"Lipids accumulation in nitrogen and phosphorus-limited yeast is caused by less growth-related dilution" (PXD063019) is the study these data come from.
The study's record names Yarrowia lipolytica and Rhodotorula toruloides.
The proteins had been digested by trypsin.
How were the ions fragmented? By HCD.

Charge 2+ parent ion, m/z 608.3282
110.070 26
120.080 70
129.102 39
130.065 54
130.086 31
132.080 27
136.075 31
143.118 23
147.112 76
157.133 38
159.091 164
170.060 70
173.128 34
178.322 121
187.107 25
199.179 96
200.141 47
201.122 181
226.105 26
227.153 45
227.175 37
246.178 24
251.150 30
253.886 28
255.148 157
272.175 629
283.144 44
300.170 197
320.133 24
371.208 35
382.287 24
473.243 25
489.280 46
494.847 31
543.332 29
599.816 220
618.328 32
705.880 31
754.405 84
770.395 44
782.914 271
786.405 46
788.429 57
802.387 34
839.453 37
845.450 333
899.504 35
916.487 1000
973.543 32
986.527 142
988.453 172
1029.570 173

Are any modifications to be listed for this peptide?
No, there is none to report.

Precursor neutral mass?
1214.642 Da, where the mass equals 2 times (m/z − 1.00728).

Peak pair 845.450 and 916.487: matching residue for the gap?
The two peaks differ by 71.037; this matches alanine (A), residue mass 71.037.

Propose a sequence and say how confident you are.
WLAGGLEGWVK - 0.99

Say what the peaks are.
916.487 y9; 272.175 a2; 845.450 y8; 599.816 precursor-NH3++; 300.170 b2; 1029.570 y10; 159.091 W immonium; 147.112 y1; 788.429 y7; 489.280 y4; 129.102 y1-H2O; 371.208 b3; 618.328 y5; 130.086 y1-NH3; 246.178 y2

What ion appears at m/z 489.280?
The ion y4 accounts for m/z 489.280: the last 4 residues (GWVK), charge 1+.